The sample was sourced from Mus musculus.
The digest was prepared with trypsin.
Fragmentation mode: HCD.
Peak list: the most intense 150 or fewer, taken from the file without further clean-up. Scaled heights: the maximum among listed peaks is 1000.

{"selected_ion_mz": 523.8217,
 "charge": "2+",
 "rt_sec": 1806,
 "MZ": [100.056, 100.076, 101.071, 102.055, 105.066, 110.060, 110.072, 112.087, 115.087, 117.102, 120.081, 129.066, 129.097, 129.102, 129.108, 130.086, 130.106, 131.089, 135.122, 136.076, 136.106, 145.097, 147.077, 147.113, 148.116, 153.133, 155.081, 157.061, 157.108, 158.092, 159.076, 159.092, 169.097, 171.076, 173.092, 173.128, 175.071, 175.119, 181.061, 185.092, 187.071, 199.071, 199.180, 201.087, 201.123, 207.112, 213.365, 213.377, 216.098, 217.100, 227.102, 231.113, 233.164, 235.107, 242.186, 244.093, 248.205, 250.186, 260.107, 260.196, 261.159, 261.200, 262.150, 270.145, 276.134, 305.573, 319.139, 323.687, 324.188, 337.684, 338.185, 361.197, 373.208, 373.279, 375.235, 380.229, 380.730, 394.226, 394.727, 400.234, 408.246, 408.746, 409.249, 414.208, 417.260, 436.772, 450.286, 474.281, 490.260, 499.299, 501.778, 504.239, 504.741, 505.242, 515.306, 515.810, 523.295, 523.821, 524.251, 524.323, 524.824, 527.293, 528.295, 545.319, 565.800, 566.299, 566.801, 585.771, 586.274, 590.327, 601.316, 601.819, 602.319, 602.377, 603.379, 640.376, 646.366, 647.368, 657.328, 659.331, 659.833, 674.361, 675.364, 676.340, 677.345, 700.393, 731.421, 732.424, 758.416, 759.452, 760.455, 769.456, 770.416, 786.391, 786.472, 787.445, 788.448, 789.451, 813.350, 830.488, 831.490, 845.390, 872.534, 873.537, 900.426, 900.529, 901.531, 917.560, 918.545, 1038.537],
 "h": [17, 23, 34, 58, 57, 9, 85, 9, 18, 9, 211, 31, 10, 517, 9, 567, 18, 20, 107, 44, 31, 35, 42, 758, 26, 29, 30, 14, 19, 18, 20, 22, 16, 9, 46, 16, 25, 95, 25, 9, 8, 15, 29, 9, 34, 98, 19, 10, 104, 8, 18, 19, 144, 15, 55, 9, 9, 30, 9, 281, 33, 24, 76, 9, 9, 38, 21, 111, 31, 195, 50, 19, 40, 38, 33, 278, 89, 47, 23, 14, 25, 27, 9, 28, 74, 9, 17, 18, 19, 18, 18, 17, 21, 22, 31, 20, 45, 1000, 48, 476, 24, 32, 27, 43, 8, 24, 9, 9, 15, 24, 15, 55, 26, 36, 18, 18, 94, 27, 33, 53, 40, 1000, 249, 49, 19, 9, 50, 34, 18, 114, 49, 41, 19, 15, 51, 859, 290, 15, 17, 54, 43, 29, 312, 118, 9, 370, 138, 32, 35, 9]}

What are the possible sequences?
FIRQEIIK
Conf.: secure

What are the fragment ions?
{"523.821": "parent++", "674.361": "b5+", "787.445": "b6+", "147.113": "y1+", "130.086": "y1-NH3+", "129.102": "y1-H2O+", "524.323": "parent++ isotope", "900.529": "b7+", "872.534": "a7+", "788.448": "b6+ isotope", "260.196": "y2+", "675.364": "b5+ isotope", "120.081": "F immonium", "337.684": "b5++", "233.164": "a2+", "901.531": "b7+ isotope", "873.537": "a7+ isotope", "759.452": "a6+", "646.366": "a5+", "417.260": "b3+", "102.055": "E immonium", "242.186": "y2-H2O+", "338.185": "b5++ isotope", "760.455": "a6+ isotope", "394.226": "b6++", "545.319": "b4+", "769.456": "y6-NH3+", "373.279": "y3+", "101.071": "Q immonium", "657.328": "b5-NH3+", "261.159": "b2+", "527.293": "internal IRQE", "515.306": "parent-NH3++", "414.208": "internal RQE", "647.368": "a5+ isotope", "148.116": "y1+ isotope", "524.824": "parent++ 2nd isotope", "261.200": "y2+ isotope", "394.727": "b6++ isotope", "515.810": "parent-NH3++ isotope", "131.089": "y1-NH3+ isotope", "770.416": "b6-NH3+", "130.106": "y1-H2O+ isotope", "450.286": "y7++", "789.451": "b6+ 2nd isotope", "400.234": "b3-NH3+", "112.087": "R-NH3 immonium"}